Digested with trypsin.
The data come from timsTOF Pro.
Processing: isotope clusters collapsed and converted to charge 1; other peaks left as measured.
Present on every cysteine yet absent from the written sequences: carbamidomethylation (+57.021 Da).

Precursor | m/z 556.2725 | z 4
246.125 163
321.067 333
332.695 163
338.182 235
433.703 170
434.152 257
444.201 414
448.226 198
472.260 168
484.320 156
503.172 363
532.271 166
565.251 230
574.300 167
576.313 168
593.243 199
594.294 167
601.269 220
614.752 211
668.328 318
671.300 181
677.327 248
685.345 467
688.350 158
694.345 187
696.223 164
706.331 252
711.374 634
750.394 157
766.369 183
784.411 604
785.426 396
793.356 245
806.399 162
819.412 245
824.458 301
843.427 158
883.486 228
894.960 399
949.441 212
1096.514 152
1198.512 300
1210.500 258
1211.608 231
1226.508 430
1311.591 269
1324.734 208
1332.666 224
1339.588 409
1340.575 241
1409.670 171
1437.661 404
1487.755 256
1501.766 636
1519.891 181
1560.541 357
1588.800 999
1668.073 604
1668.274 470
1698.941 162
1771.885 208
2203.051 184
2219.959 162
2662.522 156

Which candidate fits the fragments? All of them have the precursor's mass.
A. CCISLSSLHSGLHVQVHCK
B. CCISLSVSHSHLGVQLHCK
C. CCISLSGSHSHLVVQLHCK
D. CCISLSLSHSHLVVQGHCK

C: CCISLSGSHSHLVVQLHCK.

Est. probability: 99%
Assigned peaks: y3 (444.20) | y5 (685.35) | y6 (784.41) | y7 (883.49) | y13 (1501.77) | y14 (1588.80) | y16++ (894.96) | b2 (321.07) | b3 (434.15) | b11 (1226.51) | b12 (1339.59) | y16-NH3 (1771.89) | b4-H2O (503.17) | a11 (1198.51) | a12 (1311.59) | internal SHL (338.18)